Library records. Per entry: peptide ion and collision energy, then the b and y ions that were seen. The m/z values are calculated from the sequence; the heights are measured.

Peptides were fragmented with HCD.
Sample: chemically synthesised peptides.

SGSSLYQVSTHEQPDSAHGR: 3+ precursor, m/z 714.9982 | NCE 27
145.061[10] [b2], 232.093[9] [b3],
319.125[6] [b4], 370.178[11] [y7++],
432.209[12] [b5], 527.268[12] [y5],
567.258[6] [y10++], 595.272[5] [b6],
617.782[7] [y11++], 661.298[36] [y12++],
710.832[32] [y13++], 739.348[38] [y7],
774.861[36] [y14++], 856.393[100] [y15++],
867.407[7] [y8], 912.935[20] [y16++],
956.451[18] [y17++], 996.449[9] [y9],
999.967[8] [y18++], 1133.508[4] [y10],
1234.556[4] [y11], 1404.639[5] [b13]

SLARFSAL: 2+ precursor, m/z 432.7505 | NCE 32
132.102[35] [y1], 201.123[14] [b2],
203.139[8] [y2], 272.160[1] [b3],
428.262[8] [b4], 575.330[6] [b5],
593.341[7] [y5], 662.362[21] [b6],
664.378[100] [y6], 733.399[24] [b7],
777.462[4] [y7]

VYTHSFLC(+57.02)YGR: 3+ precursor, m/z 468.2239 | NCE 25
175.119[4] [y1], 198.106[2] [y3++],
232.140[11] [y2], 263.139[8] [b2],
278.121[12] [y4++], 294.642[2] [b5++],
334.663[3] [y5++], 368.177[2] [b6++],
395.204[41] [y3], 424.719[1] [b7++],
501.246[2] [b4], 504.734[1] [b8++],
520.243[36] [y8++], 555.234[66] [y4],
570.766[66] [y9++], 588.278[5] [b5],
652.298[100] [y10++], 668.318[19] [y5],
735.346[14] [b6], 815.387[13] [y6],
848.430[10] [b7], 902.419[34] [y7],
1008.461[1] [b8], 1039.478[3] [y8]

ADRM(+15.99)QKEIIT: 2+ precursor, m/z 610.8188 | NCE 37
120.066[13] [y1], 187.071[5] [b2],
233.150[25] [y2], 343.172[9] [b3],
373.684[13] [b6++], 438.206[100] [b7++],
490.208[5] [b4], 494.748[51] [b8++],
551.290[7] [b9++], 618.266[35] [b5],
746.361[23] [b6], 875.404[52] [b7],
988.488[16] [b8]

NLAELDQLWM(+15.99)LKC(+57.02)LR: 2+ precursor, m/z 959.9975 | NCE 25
175.119[32] [y1], 228.134[59] [b2],
288.203[19] [y2], 299.171[39] [b3],
428.214[61] [b4], 448.234[100] [y3],
541.298[25] [b5], 576.329[41] [y4],
632.339[17] [y9++], 656.325[47] [b6],
689.413[41] [y5], 746.394[40] [y11++],
784.384[24] [b7], 810.915[41] [y12++],
816.400[15] [b13++], 836.448[38] [y6],
846.434[78] [y13++], 897.468[39] [b8],
902.976[13] [y14++], 1022.527[74] [y7],
1083.547[17] [b9], 1135.611[33] [y8],
1230.582[11] [b10], 1263.670[64] [y9],
1343.666[15] [b11], 1378.697[52] [y10],
1471.761[16] [b12], 1491.781[20] [y11],
1620.824[20] [y12], 1691.861[10] [y13]

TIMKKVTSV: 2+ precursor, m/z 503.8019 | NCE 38
118.086[30] [y1], 205.118[67] [y2],
215.139[100] [b2], 306.166[12] [y3],
331.216[2] [y6++], 346.180[6] [b3],
351.223[1] [b6++], 396.736[27] [y7++],
405.234[5] [y4], 445.262[4] [b8++],
453.278[12] [y8++], 474.274[4] [b4],
533.329[65] [y5], 602.369[12] [b5],
661.424[68] [y6], 701.438[21] [b6],
792.465[94] [y7], 802.486[8] [b7],
889.518[2] [b8], 905.549[3] [y8]

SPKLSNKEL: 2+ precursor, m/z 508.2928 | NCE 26
261.145[17] [y2], 416.250[43] [y7++],
442.745[100] [b8++], 464.777[27] [y8++],
590.314[16] [y5], 703.398[14] [y6],
755.441[48] [b7], 831.493[14] [y7]

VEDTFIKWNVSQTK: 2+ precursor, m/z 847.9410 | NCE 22
147.113[13] [y1], 229.118[8] [b2],
248.160[29] [y2], 344.145[9] [b3],
376.219[10] [y3], 445.193[16] [b4],
463.251[44] [y4], 562.320[10] [y5],
592.261[38] [b5], 676.362[100] [y6],
676.372[100] [y11++], 705.345[33] [b6],
733.886[66] [y12++], 774.888[15] [b13++],
798.407[20] [y13++], 833.440[15] [b7],
862.442[80] [y7], 990.537[70] [y8],
1019.520[12] [b8], 1103.621[46] [y9],
1133.563[9] [b9], 1232.631[24] [b10],
1447.722[14] [b12], 1548.769[7] [b13]

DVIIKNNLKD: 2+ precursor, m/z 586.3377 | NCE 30
134.045[1] [y1], 215.103[100] [b2],
262.140[44] [y2], 328.187[76] [b3],
366.206[5] [y6++], 375.224[4] [y3],
399.229[2] [b7++], 422.748[16] [y7++],
441.271[9] [b4], 455.771[1] [b8++],
479.290[82] [y8++], 489.267[5] [y4],
519.819[2] [b9++], 528.824[22] [y9++],
569.366[1] [b5], 603.310[21] [y5],
683.409[3] [b6], 731.405[54] [y6],
797.452[12] [b7], 844.489[61] [y7],
910.536[14] [b8], 957.573[29] [y8]

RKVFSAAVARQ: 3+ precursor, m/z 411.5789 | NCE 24
147.076[5] [y1], 187.611[1] [y3++],
192.640[1] [b3++], 237.145[17] [y4++],
266.174[14] [b4++], 272.664[11] [y5++],
285.203[2] [b2], 303.178[7] [y2],
308.182[4] [y6++], 309.690[9] [b5++],
345.208[33] [b6++], 351.698[2] [y7++],
374.215[100] [y3], 380.727[33] [b7++],
384.272[9] [b3], 425.233[1] [y8++],
430.261[11] [b8++], 465.780[1] [b9++],
473.283[99] [y4], 531.340[15] [b4],
543.830[7] [b10++], 544.320[95] [y5],
615.357[29] [y6], 618.372[8] [b5],
689.409[14] [b6], 702.389[13] [y7],
760.446[14] [b7], 849.458[1] [y8],
859.515[1] [b8], 948.526[1] [y9]